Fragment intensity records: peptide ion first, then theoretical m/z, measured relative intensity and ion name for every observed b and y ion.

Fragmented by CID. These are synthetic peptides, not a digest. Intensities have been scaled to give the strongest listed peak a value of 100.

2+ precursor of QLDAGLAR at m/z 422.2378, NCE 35
175.119 13 y1
242.150 10 b2
244.153 1 y5++
246.156 100 y2
301.666 10 y6++
357.177 4 b3
358.208 1 y7++
359.240 21 y3
416.262 77 y4
428.214 1 b4
485.235 1 b5
487.299 22 y5
598.320 1 b6
602.326 45 y6
669.357 1 b7
715.410 2 y7

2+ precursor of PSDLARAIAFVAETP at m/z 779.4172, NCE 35
217.118 1 y2
300.119 1 b3
346.161 1 y3
356.193 1 b7++
413.203 1 b4
417.198 2 y4
448.253 1 b9++
484.240 1 b5
516.266 2 y5
521.788 2 b10++
571.322 4 b11++
573.319 2 y11++
606.840 4 b12++
629.861 3 y12++
640.341 2 b6
663.335 5 y6
671.362 24 b13++
687.375 1 y13++
711.378 2 b7
721.886 100 b14++
730.891 1 y14++
734.372 3 y7
824.462 10 b8
847.456 1 y8
895.500 9 b9
918.493 1 y9
1042.568 12 b10
1074.594 1 y10
1141.636 23 b11
1145.631 1 y11
1212.674 5 b12
1258.715 1 y12
1341.716 8 b13
1373.742 1 y13
1442.764 2 b14

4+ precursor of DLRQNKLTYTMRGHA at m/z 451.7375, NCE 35
191.097 1 y5+++
193.113 2 b3++
227.114 4 y2
229.118 6 b2
252.477 2 b6+++
257.143 2 b4++
279.134 2 y7+++
284.135 3 y3
286.142 2 y5++
290.171 3 b7+++
314.164 2 b5++
336.666 8 y6++
350.511 8 y9+++
378.208 9 b9+++
378.212 9 b6++
385.219 9 b3
393.210 17 y10+++
411.891 13 b10+++
418.198 22 y7++
431.224 21 y11+++
434.754 42 b7++
455.571 1 b11+++
468.721 47 y8++
485.277 7 b8++
507.605 5 b12+++
513.278 11 b4
525.263 72 y9++
526.612 35 b13+++
566.809 31 b9++
571.277 9 y5
572.298 100 b14+++
589.311 7 y10++
617.333 4 b10++
627.321 16 b5
646.332 3 y11++
672.325 13 y6
710.362 2 y12++
755.416 8 b6
788.412 1 y13++
789.414 2 b13++
835.388 4 y7
857.944 1 b14++
868.500 1 b7
936.436 1 y8
969.548 1 b8
1049.520 1 y9

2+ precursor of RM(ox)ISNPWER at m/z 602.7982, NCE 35
175.119 34 y1
294.150 4 y4++
304.144 12 b2
304.162 12 y2
309.655 4 b5++
351.172 2 y5++
358.181 17 b6++
417.228 21 b3
451.221 10 b7++
451.230 10 y7++
490.241 19 y3
504.260 16 b4
524.748 11 y8++
587.294 95 y4
618.303 72 b5
701.337 21 y5
715.356 5 b6
788.369 25 y6
901.435 59 b7
901.453 59 y7
1030.477 100 b8
1048.488 44 y8

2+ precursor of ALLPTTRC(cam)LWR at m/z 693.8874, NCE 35
298.213 12 b3
361.198 17 y2
377.235 4 b7++
395.711 7 y5++
446.235 9 y6++
457.250 9 b8++
474.282 16 y3
496.313 4 b5
545.285 96 y8++
597.361 9 b6
601.827 38 y9++
634.313 40 y4
658.369 32 y10++
753.462 13 b7
790.414 9 y5
891.462 6 y6
913.492 47 b8
992.509 6 y7
1026.576 24 b9
1089.562 19 y8
1202.646 2 y9
1212.656 100 b10

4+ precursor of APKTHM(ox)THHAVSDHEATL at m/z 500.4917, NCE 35
149.100 1 b3++
169.097 1 b2
179.104 1 b5+++
228.116 1 b6+++
233.150 7 y2
261.799 1 b7+++
268.153 2 b5++
297.192 1 b3
304.187 1 y3
307.485 1 b8+++
341.671 2 b6++
343.161 1 y6++
353.171 11 b9+++
360.509 1 y10+++
376.850 29 b10+++
392.195 2 b7++
398.240 1 b4
406.195 1 y11+++
409.873 15 b11+++
433.229 2 y4
436.211 3 y8++
438.884 2 b12+++
439.878 2 y12+++
460.724 13 b8++
471.730 4 y9++
477.226 5 b13+++
522.913 9 b14+++
529.253 13 b9++
534.576 1 y14+++
535.299 2 b5
540.259 4 y10++
564.772 7 b10++
565.927 38 b15+++
568.258 5 y15+++
570.288 1 y5
589.606 78 b16+++
608.789 17 y11++
614.306 9 b11++
623.288 100 b17+++
643.307 14 y17+++
659.313 2 y12++
682.334 1 b6
685.315 1 y6
715.336 4 b13++
732.830 4 y13++
772.347 7 y7
783.865 3 b14++
801.360 1 y14++
848.386 1 b15++
851.884 1 y15++
871.416 6 y8
883.905 1 b16++
915.931 1 y16++
920.441 1 b8
942.453 1 y9
964.458 1 y17++
1079.512 1 y10

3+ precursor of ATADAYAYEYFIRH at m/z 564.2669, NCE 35
156.077 1 y1
173.092 2 b2
213.135 1 y3++
244.129 1 b3
286.669 1 y4++
312.178 1 y2
359.156 1 b4
368.200 1 y5++
425.262 1 y3
430.193 1 b5
432.722 1 y6++
514.253 1 y7++
549.772 2 y8++
572.330 1 y4
593.257 1 b6
631.304 5 y9++
664.294 1 b7
666.822 4 y10++
724.336 21 y11++
735.394 1 y5
759.854 100 y12++
768.362 1 b13++
810.378 6 y13++
827.357 1 b8
864.436 1 y6
956.400 1 b9
1027.500 1 y7
1098.537 1 y8
1119.463 1 b10
1261.600 1 y9
1266.531 1 b11
1379.615 1 b12

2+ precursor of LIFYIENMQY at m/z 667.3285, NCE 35
227.175 9 b2
310.140 15 y2
374.244 26 b3
441.180 16 y3
537.307 24 b4
555.223 33 y4
650.391 100 b5
684.266 32 y5
779.434 48 b6
797.350 19 y6
893.477 12 b7
960.413 17 y7
1024.517 22 b8
1107.482 3 y8
1152.576 84 b9

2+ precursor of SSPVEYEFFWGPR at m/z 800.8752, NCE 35
272.124 4 b3
272.172 4 y2
329.193 18 y3
371.193 2 b4
500.235 3 b5
515.273 16 y4
551.261 1 y8++
662.341 14 y5
663.298 8 b6
665.317 1 y10++
713.843 100 y11++
757.359 3 y12++
792.341 10 b7
809.409 15 y6
938.452 12 y7
939.409 11 b8
1086.478 7 b9
1101.515 17 y8
1230.558 9 y9
1272.557 16 b10
1329.579 7 b11
1329.626 7 y10
1426.631 1 b12
1426.679 1 y11